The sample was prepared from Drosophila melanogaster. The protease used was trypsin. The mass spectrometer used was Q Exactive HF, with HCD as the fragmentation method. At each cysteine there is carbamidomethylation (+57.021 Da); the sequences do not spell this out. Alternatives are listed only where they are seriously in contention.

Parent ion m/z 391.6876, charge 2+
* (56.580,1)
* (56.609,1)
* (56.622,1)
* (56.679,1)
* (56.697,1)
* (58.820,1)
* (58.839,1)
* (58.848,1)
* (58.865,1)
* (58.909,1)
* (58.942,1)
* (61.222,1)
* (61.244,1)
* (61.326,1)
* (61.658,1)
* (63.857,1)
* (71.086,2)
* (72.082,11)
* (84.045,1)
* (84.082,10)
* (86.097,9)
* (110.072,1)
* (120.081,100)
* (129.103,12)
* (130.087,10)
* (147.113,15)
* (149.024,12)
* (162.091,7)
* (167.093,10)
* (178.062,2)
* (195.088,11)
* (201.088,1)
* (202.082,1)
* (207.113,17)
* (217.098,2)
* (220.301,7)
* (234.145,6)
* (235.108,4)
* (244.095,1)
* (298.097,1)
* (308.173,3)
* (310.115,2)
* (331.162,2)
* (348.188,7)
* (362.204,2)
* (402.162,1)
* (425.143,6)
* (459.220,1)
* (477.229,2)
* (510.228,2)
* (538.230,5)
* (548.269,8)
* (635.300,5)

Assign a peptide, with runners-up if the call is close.
1) FSAENSK, confident

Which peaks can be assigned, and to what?
147.113 y1, 234.145 y2, 348.188 y3, 477.229 y4, 548.269 y5, 635.300 y6, 235.108 b2, 129.103 y1-H2O, 130.087 y1-NH3, 331.162 y3-NH3, 459.220 y4-H2O, 217.098 b2-H2O, 207.113 a2, 201.088 int AE, 202.082 int NS, 244.095 int EN, 402.162 int SAEN, 84.045 imm. E-H2O, 84.082 imm. K-NH3, 120.081 imm. F

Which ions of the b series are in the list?
b2.

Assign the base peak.
m/z 120.081, ion imm. F, the immonium ion of phenylalanine.

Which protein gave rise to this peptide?
Salivary glue protein Sgs-5 (Sgs5, P07701), residues 146 to 152.

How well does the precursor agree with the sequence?
The error is 0.0 ppm, given a calculated m/z of 391.6876.